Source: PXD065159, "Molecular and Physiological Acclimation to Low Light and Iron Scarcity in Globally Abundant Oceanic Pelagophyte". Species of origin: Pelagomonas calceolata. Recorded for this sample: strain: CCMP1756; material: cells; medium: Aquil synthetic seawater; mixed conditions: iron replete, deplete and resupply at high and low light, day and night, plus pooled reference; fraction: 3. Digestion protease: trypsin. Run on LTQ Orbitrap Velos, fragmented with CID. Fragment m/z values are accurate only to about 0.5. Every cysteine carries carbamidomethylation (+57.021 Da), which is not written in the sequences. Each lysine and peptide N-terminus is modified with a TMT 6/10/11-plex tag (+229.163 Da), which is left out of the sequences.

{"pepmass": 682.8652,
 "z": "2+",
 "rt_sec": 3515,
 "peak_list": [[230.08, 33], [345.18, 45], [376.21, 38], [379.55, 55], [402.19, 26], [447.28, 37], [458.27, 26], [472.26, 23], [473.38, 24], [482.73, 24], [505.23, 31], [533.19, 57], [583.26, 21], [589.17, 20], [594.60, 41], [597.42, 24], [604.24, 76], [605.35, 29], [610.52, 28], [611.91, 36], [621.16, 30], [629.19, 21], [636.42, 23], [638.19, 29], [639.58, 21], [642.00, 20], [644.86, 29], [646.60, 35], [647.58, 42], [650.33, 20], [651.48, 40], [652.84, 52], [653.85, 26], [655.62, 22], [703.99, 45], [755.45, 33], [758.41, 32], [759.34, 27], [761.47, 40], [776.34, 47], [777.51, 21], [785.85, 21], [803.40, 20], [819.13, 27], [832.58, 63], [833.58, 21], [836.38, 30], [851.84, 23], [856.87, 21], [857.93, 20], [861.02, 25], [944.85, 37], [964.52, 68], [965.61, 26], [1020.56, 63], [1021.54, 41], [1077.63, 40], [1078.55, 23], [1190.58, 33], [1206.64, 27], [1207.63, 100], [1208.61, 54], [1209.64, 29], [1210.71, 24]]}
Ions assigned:
345.18 b1
402.19 b2
458.27 y4
505.23 a3
533.19 b3
589.17 y5
604.24 b4
605.35 b4 iso1
758.41 b6-H2O
761.47 y7
776.34 b6
777.51 b6 iso1
832.58 y8
833.58 y8 iso1
964.52 b8
965.61 b8 iso1
1020.56 y10
1021.54 y10 iso1
1077.63 b9
1078.55 b9 iso1
1190.58 b10
First choice: DGMAATMGLLR
Reliability: near certain
PTMs: only the fixed ones; Chemical formula: C54[13C]4H102N15[15N]O17S2; Intensity explained: 38%; Precursor neutral mass: 1363.716 Da; Order not shown by the fragments: A5-T6